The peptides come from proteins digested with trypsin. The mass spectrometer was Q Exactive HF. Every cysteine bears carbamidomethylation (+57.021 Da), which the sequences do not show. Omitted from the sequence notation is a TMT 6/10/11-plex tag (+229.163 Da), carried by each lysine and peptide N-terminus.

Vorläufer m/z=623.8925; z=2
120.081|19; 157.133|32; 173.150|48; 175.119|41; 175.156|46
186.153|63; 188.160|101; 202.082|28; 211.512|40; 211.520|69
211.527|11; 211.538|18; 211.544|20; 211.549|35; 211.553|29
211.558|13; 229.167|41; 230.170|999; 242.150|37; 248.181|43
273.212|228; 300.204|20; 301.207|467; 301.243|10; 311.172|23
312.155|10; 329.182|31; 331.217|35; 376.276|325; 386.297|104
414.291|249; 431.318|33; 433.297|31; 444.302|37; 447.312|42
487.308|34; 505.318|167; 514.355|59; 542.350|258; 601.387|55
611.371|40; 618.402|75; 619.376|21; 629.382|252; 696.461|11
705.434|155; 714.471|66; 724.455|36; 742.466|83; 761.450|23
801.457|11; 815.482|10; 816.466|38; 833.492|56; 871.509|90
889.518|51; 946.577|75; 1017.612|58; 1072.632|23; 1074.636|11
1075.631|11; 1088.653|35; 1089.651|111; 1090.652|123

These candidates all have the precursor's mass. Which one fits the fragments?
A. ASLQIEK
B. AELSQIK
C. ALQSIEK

Choice C (ALQSIEK). Matched b and y ions stand at 8 for A, 4 for B and 12 for C.

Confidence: 0.99
Ions assigned: 230.17 whole tag, 242.15 int(LQ), 273.21 a(1)+, 301.21 b(1)+, 311.17 int(LQS-H2O), 329.18 int(LQS), 376.28 y(1)+, 386.30 a(2)+, 414.29 b(2)+, 487.31 y(2)-H2O+, 505.32 y(2)+, 514.36 a(3)+, 542.35 b(3)+, 601.39 a(4)+, 611.37 b(4)-H2O+, 618.40 y(3)+, 629.38 b(4)+, 705.43 y(4)+, 714.47 a(5)+, 724.46 b(5)-H2O+, 742.47 b(5)+, 815.48 y(5)-H2O+, 816.47 y(5)-NH3+, 833.49 y(5)+, 871.51 b(6)+, 946.58 y(6)+